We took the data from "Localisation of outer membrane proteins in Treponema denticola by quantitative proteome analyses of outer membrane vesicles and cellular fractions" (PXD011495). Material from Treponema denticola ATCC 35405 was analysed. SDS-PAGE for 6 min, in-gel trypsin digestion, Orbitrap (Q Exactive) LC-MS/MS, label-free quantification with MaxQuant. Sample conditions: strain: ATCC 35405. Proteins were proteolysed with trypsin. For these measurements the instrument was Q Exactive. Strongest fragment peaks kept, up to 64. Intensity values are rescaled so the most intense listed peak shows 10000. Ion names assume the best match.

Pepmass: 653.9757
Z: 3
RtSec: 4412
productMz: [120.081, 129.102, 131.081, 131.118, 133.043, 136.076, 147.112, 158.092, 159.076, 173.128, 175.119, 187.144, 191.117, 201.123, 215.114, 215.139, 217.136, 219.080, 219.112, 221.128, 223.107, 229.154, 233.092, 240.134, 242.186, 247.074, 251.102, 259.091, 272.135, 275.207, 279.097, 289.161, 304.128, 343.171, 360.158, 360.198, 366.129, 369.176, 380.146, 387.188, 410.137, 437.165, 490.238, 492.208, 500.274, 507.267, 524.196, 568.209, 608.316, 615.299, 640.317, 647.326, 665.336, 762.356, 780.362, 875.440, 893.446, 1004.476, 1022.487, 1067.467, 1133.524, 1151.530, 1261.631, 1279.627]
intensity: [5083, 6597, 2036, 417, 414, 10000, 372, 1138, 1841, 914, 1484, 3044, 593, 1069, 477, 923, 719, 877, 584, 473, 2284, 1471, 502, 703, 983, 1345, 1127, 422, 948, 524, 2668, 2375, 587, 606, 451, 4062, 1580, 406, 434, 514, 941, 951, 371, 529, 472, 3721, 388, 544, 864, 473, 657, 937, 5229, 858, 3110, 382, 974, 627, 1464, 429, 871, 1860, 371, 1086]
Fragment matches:
mz,ion
136.08,imm Y
665.34,y7
120.08,imm F
360.20,y4
507.27,y5
780.36,y8
279.10,int. YD
289.16,y3
223.11,int. SY-CO
131.08,a2
1151.53,y11
159.08,b2
366.13,int. SYD
175.12,y1
1022.49,y10
247.07,int. DM
158.09,y1-NH3
251.10,int. SY
1279.63,y12
242.19,int. IK
893.45,y9
437.17,b4
272.14,y3-NH3
410.14,int. YDM
647.33,y7-H2O
219.08,int. DM-CO
1133.52,y11-H2O
608.32,y6
762.36,y8-H2O
640.32,y12++
1004.48,y10-H2O
343.17,y4-NH3
191.12,int. FA-CO
304.13,b3-H2O
219.11,int. FA
568.21,b5
387.19,int. KEE
233.09,int. SY-H2O
215.11,y2-NH3
500.27,int. IKEE
360.16,int. DMI
1067.47,b9
259.09,int. EE
369.18,int. KEE-H2O
875.44,y9-H2O
490.24,y5-NH3
Proposed peptides: {"ASYDMIKEELN(deam)GTFAGGR": 0.99}
Modified residues: deamidation on N11
Elemental formula: C84H130N22O30S
Precursor error: +0.4 ppm
From protein: Membrane lipoprotein TmpC, putative (TDE_1950, Q73LB5)
Residues: 289-306
Protein's organism: Treponema denticola
Measured neutral mass: 1958.905 Da
Order not fixed by the main ion series: A1-S2, Y3-D4